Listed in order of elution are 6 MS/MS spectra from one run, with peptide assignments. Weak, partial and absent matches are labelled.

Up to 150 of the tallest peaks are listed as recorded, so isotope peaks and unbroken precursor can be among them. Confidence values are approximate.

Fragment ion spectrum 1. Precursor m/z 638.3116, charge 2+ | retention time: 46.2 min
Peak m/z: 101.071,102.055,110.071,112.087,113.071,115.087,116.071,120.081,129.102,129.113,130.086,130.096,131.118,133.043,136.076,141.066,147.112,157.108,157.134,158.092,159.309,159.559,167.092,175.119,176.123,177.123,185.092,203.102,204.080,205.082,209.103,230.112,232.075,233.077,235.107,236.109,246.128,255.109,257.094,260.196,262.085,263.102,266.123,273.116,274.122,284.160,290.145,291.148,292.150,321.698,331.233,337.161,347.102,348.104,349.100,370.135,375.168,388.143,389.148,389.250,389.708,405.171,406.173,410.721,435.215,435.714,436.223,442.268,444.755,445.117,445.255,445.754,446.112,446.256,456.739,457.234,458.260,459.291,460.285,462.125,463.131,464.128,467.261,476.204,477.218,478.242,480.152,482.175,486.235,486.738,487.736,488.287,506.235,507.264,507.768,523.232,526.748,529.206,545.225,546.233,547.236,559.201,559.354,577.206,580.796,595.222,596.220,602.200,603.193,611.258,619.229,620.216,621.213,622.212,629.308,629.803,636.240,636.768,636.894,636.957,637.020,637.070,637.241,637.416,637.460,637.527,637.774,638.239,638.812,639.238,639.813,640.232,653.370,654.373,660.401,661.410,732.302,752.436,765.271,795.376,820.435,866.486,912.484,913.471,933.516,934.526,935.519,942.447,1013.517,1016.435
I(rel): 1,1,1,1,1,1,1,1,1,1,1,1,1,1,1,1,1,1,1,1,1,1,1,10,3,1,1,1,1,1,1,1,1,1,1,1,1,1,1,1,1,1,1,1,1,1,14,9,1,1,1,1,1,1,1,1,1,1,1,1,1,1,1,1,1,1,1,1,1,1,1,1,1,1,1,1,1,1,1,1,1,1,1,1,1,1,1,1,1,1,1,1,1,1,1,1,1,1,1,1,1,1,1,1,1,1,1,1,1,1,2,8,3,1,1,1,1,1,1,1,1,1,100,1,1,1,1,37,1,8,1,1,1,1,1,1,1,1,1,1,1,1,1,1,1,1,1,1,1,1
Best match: DFTC(cam)VH(cam)QALK
Match probability: 40%
Other contenders: -
Neutral mass: 1274.609 Da
Peaks accounted for:
101.071 → immonium Q
110.071 → immonium H
120.081 → immonium F
129.102 → y1-H2O
130.086 → y1-NH3
133.043 → immonium C(cam)
147.112 → y1
235.107 → a2
236.109 → a2 M+1
260.196 → y2
263.102 → b2
331.233 → y3
442.268 → y4-NH3
456.739 → y7++
459.291 → y4
507.264 → y8++
507.768 → y8++ M+1
580.796 → y9++
629.308 → p-H2O++
629.803 → p-NH3++
653.370 → y5
654.373 → y5 M+1
752.436 → y6
1013.517 → y8
1016.435 → b8

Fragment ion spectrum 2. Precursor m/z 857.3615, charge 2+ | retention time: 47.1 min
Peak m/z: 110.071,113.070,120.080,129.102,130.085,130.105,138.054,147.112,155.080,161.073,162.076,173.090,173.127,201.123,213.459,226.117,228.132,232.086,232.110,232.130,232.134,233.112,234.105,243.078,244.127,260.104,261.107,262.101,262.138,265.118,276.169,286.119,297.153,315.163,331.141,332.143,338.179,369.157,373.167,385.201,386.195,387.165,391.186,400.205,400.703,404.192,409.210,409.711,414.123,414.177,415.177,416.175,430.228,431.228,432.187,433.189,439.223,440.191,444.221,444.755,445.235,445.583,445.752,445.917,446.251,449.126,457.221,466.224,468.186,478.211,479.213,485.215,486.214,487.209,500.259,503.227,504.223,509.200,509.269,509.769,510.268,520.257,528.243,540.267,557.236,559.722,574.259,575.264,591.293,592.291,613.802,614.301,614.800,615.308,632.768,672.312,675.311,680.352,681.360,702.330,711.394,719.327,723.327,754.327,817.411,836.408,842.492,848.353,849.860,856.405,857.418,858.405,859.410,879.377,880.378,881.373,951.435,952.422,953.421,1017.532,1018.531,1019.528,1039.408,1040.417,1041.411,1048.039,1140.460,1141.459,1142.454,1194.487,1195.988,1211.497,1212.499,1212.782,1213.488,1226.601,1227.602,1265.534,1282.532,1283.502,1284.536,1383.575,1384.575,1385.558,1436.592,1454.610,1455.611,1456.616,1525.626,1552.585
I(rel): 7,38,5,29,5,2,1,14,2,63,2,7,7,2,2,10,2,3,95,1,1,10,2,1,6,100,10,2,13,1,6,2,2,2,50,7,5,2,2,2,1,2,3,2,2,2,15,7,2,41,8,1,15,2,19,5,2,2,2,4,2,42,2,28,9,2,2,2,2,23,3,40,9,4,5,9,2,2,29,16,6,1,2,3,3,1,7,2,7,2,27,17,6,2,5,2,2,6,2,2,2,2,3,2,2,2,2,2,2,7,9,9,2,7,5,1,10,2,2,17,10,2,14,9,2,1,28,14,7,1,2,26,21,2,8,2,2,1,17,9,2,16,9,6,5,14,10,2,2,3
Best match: (cam)-MAATAATC(cam)C(cam)QLSEDK
Match probability: 70%
Other contenders: -
Neutral mass: 1712.708 Da
Peaks accounted for:
129.102 → y1-H2O
130.085 → y1-NH3
130.105 → y1-H2O M+1
147.112 → y1
155.080 → AT-H2O internal
161.073 → a1
162.076 → a1 M+1
173.090 → AT internal
173.127 → LS-CO internal
201.123 → LS internal
232.110 → a2
233.112 → a2 M+1
244.127 → y2-H2O
260.104 → b2
261.107 → b2 M+1
262.138 → y2
315.163 → AATA internal
331.141 → b3
332.143 → b3 M+1
373.167 → y3-H2O
391.186 → y3
404.192 → a4
414.177 → b4-H2O
415.177 → b4-H2O M+1
432.187 → b4
433.189 → b4 M+1
440.191 → y7++
449.126 → C(cam)C(cam)Q internal
478.211 → y4
479.213 → y4 M+1
485.215 → b5-H2O
486.214 → b5-H2O M+1
503.227 → b5
574.259 → b6
575.264 → b6 M+1
591.293 → y5
592.291 → y5 M+1
632.768 → y11-H2O++
675.311 → b7
702.330 → y6-NH3
754.327 → y14-H2O++
848.353 → p-H2O++
879.377 → y7
880.378 → y7 M+1
1039.408 → y8
1040.417 → y8 M+1
1140.460 → y9
1141.459 → y9 M+1
1142.454 → y9 M+2
1211.497 → y10
1212.499 → y10 M+1
1282.532 → y11
1383.575 → y12
1384.575 → y12 M+1
1436.592 → y13-H2O
1454.610 → y13
1455.611 → y13 M+1
1456.616 → y13 M+2

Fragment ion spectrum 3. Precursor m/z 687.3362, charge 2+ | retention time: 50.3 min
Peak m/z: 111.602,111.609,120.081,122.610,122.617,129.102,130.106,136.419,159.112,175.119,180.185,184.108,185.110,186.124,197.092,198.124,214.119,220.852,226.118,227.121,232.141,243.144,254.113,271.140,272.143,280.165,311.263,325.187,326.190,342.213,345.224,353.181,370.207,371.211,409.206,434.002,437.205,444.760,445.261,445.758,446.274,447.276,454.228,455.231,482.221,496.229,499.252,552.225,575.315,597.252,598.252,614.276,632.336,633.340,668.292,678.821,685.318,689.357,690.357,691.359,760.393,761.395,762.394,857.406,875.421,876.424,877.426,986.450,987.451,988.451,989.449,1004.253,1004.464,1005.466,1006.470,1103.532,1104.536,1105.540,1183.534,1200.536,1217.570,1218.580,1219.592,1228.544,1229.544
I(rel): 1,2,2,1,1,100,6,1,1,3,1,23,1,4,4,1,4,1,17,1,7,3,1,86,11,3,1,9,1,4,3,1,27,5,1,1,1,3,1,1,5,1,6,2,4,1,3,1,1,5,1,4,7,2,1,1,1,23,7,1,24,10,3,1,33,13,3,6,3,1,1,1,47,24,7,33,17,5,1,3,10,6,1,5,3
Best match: (cam)-VNVEDAGGETLGR
Match probability: 75%
Other contenders: -
Neutral mass: 1372.658 Da
Peaks accounted for:
129.102 → a1
130.106 → a1 M+1
175.119 → y1
186.124 → NV-CO internal
214.119 → NV internal
232.141 → y2
243.144 → a2
254.113 → b2-NH3
271.140 → b2
272.143 → b2 M+1
342.213 → a3
345.224 → y3
353.181 → b3-NH3
370.207 → b3
371.211 → b3 M+1
446.274 → y4
447.276 → y4 M+1
482.221 → b4-NH3
499.252 → b4
575.315 → y5
597.252 → b5-NH3
598.252 → b5-NH3 M+1
614.276 → b5
632.336 → y6
633.340 → y6 M+1
668.292 → b6-NH3
678.821 → p-NH3++
685.318 → b6
689.357 → y7
690.357 → y7 M+1
691.359 → y7 M+2
760.393 → y8
761.395 → y8 M+1
762.394 → y8 M+2
857.406 → y9-H2O
875.421 → y9
876.424 → y9 M+1
877.426 → y9 M+2
986.450 → y10-H2O
987.451 → y10-H2O M+1
988.451 → y10-H2O M+2
989.449 → y10-H2O M+3
1004.464 → y10
1005.466 → y10 M+1
1006.470 → y10 M+2
1103.532 → y11
1104.536 → y11 M+1
1105.540 → y11 M+2
1200.536 → y12-NH3
1217.570 → y12
1218.580 → y12 M+1
1219.592 → y12 M+2

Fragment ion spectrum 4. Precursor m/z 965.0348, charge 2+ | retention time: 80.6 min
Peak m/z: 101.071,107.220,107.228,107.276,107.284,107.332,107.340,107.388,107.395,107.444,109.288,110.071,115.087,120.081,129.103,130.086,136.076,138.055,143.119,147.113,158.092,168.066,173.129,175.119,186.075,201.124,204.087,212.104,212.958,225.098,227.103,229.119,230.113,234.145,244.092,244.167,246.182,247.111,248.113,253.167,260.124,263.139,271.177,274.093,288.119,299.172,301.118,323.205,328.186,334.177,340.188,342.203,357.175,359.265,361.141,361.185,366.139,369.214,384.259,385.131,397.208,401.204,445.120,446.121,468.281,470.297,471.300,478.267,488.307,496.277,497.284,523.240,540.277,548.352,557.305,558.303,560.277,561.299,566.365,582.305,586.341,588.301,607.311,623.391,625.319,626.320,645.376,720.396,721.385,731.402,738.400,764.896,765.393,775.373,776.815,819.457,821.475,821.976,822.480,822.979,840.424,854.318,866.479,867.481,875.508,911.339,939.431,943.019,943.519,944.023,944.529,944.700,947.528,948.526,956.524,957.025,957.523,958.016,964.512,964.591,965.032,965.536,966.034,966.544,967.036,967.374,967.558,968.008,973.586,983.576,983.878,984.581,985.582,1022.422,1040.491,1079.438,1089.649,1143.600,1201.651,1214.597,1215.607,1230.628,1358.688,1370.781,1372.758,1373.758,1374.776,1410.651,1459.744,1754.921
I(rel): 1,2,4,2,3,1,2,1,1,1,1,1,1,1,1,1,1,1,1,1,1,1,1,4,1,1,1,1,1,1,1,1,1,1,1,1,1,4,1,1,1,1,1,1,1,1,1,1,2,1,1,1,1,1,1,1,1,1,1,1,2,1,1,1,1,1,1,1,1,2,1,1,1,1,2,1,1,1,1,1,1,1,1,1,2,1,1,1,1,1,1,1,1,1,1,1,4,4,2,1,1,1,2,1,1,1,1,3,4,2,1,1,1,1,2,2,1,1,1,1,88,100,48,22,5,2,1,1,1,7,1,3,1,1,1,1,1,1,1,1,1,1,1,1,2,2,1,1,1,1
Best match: TE(cam)LRPGETLNVNFLLR
Match probability: 25%
Other contenders: (cam)-TELRPGETLNVNFLLR, probability 10%
The doubt is over which residue is modified.
Neutral mass: 1928.055 Da
Peaks accounted for (first sequence):
120.081 → immonium F
158.092 → y1-NH3
175.119 → y1
260.124 → a2
271.177 → y2-NH3
288.119 → b2
361.185 → VNF internal
384.259 → y3-NH3
401.204 → b3
540.277 → b4-NH3
548.352 → y4
557.305 → b4
645.376 → y5-NH3
764.896 → b13++
765.393 → b13++ M+1
821.475 → y14++
821.976 → y14++ M+1
822.480 → y14++ M+2
822.979 → y14++ M+3
840.424 → b7
875.508 → y7
956.524 → p-NH3++
957.025 → p-NH3++ M+1
957.523 → p-NH3++ M+2
965.032 → p++
965.536 → p++ M+1
966.034 → p++ M+2
966.544 → p++ M+3
1089.649 → y9
1201.651 → y10-NH3
1372.758 → y12
1373.758 → y12 M+1

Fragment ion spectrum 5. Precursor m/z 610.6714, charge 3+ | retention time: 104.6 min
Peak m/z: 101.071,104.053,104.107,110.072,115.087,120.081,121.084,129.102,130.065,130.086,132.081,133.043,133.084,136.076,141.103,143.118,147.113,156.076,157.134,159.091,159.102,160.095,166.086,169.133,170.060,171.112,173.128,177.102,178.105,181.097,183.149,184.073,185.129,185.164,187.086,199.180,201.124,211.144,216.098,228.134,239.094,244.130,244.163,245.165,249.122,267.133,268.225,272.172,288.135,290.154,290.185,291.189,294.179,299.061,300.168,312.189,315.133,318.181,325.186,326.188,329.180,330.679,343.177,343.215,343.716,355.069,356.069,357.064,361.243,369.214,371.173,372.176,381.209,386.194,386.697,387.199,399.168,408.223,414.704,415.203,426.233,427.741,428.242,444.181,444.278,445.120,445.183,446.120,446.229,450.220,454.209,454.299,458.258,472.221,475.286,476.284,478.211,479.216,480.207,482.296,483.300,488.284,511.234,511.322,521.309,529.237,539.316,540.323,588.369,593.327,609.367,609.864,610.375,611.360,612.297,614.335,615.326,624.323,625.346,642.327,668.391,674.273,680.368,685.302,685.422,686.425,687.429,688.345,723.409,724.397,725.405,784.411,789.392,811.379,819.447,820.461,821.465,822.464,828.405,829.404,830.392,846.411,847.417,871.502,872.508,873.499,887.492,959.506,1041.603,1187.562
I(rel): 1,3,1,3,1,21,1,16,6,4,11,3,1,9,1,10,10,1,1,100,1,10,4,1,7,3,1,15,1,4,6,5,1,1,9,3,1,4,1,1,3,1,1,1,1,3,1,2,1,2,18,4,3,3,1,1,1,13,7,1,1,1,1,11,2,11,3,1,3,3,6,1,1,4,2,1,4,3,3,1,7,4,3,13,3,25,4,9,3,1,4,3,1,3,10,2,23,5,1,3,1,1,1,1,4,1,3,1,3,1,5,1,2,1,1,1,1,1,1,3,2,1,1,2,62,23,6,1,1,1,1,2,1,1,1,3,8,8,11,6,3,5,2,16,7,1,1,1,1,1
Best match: (cam)-FIC(cam)PLTGLWPINTLK
Match probability: 70%
Other contenders: -
Neutral mass: 1828.992 Da
Peaks accounted for:
120.081 → immonium F
121.084 → immonium F M+1
129.102 → y1-H2O
130.086 → y1-NH3
133.043 → immonium C(cam)
143.118 → GL-CO internal
147.113 → y1
159.091 → immonium W
160.095 → immonium W M+1
171.112 → GL internal
177.102 → a1
178.105 → a1 M+1
183.149 → PL-CO internal
211.144 → PL internal
216.098 → NT internal
228.134 → IN internal
290.185 → a2
291.189 → a2 M+1
294.179 → PLT-H2O internal
300.168 → b2-H2O
312.189 → PLT internal
318.181 → b2
325.186 → PIN internal
326.188 → PIN internal M+1
329.180 → INT internal
343.215 → y6++
343.716 → y6++ M+1
361.243 → y3
369.214 → PLTG internal
371.173 → IC(cam)P internal
372.176 → IC(cam)P internal M+1
426.233 → PINT internal
427.741 → y7-NH3++
428.242 → y7-NH3++ M+1
450.220 → a3
458.258 → y4-NH3
472.221 → C(cam)PLT internal
475.286 → y4
478.211 → b3
479.216 → b3 M+1
482.296 → PLTGL internal
483.300 → PLTGL internal M+1
521.309 → y9++
539.316 → PINTL internal
540.323 → PINTL internal M+1
588.369 → y5
668.391 → y6-NH3
685.422 → y6
686.425 → y6 M+1
687.429 → y6 M+2
688.345 → b5
789.392 → b6
828.405 → b7-H2O
829.404 → b7-H2O M+1
846.411 → b7
847.417 → b7 M+1
871.502 → y7
872.508 → y7 M+1
959.506 → b8
1041.603 → y9

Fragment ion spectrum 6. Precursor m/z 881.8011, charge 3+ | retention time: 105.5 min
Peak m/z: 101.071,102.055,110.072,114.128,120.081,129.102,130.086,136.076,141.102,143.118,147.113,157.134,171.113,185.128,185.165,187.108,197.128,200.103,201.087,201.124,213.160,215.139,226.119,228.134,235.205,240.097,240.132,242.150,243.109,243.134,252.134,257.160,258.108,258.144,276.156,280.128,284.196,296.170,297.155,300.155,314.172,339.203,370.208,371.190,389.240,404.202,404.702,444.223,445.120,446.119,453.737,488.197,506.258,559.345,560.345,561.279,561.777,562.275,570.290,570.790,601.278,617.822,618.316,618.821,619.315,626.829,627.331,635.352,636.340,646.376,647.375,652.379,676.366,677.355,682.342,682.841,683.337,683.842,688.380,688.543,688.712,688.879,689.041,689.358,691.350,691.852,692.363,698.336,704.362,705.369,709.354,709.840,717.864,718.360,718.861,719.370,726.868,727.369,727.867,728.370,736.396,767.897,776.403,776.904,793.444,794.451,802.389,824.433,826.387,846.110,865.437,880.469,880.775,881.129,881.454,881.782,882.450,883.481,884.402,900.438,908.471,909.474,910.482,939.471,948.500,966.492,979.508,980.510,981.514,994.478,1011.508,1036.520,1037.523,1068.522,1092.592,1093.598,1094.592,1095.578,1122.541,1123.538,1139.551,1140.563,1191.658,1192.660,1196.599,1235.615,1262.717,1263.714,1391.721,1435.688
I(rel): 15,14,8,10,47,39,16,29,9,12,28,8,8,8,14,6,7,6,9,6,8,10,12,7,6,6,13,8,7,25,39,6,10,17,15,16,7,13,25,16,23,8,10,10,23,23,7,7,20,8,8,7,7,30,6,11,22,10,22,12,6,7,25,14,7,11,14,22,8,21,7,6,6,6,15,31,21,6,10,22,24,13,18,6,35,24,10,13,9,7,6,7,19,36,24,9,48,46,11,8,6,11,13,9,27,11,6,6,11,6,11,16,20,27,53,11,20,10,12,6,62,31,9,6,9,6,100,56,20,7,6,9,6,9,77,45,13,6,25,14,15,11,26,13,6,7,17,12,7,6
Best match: QK(cam)PQITEEQLEAVIADFSGLLEK
Match probability: 40%
Other contenders: (cam)-QKPQITEEQLEAVIADFSGLLEK, probability 10%
The doubt is over which residue is modified.
Neutral mass: 2642.381 Da
Peaks accounted for (first sequence):
101.071 → a1
102.055 → immonium E
120.081 → immonium F
129.102 → y1-H2O
130.086 → y1-NH3
143.118 → AV-CO internal
147.113 → y1
157.134 → IA-CO internal
171.113 → AV internal
185.128 → IA internal
185.165 → VI-CO internal
197.128 → IT-H2O internal
201.087 → EA internal
213.160 → VI internal
215.139 → IT internal
226.119 → PQ internal
240.097 → EQ-H2O internal
242.150 → QI internal
243.134 → LE internal
258.108 → EQ internal
258.144 → y2-H2O
276.156 → y2
284.196 → AVI internal
296.170 → b2-H2O
297.155 → b2-NH3
300.155 → EAV internal
314.172 → LEA internal
339.203 → PQI internal
371.190 → EQL internal
389.240 → y3
488.197 → TEEQ internal
506.258 → b8++
559.345 → y5
560.345 → y5 M+1
561.279 → b9-H2O++
561.777 → b9-NH3++
562.275 → b9-NH3++ M+1
570.290 → b9++
570.790 → b9++ M+1
617.822 → b10-H2O++
618.316 → b10-NH3++
618.821 → b10-NH3++ M+1
626.829 → b10++
627.331 → b10++ M+1
635.352 → b5-NH3
646.376 → y6
647.375 → y6 M+1
652.379 → b5
682.342 → b11-H2O++
682.841 → b11-NH3++
683.337 → b11-NH3++ M+1
683.842 → b11-NH3++ M+2
691.350 → b11++
691.852 → b11++ M+1
698.336 → PQITEE internal
717.864 → b12-H2O++
718.360 → b12-NH3++
718.861 → b12-NH3++ M+1
726.868 → b12++
727.369 → b12++ M+1
727.867 → b12++ M+2
728.370 → b12++ M+3
736.396 → b6-NH3
767.897 → b13-NH3++
776.403 → b13++
776.904 → b13++ M+1
793.444 → y7
794.451 → y7 M+1
824.433 → b14-NH3++
865.437 → b7-NH3
908.471 → y8
909.474 → y8 M+1
910.482 → y8 M+2
979.508 → y9
980.510 → y9 M+1
981.514 → y9 M+2
994.478 → b8-NH3
1011.508 → b8
1092.592 → y10
1093.598 → y10 M+1
1094.592 → y10 M+2
1122.541 → b9-NH3
1123.538 → b9-NH3 M+1
1191.658 → y11
1192.660 → y11 M+1
1235.615 → b10-NH3

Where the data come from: The biological source of the sample is Homo sapiens. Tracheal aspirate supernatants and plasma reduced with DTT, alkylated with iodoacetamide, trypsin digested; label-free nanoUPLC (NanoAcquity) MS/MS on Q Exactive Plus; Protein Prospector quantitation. The proteins were cleaved with trypsin. The technique used to fragment the peptides was HCD.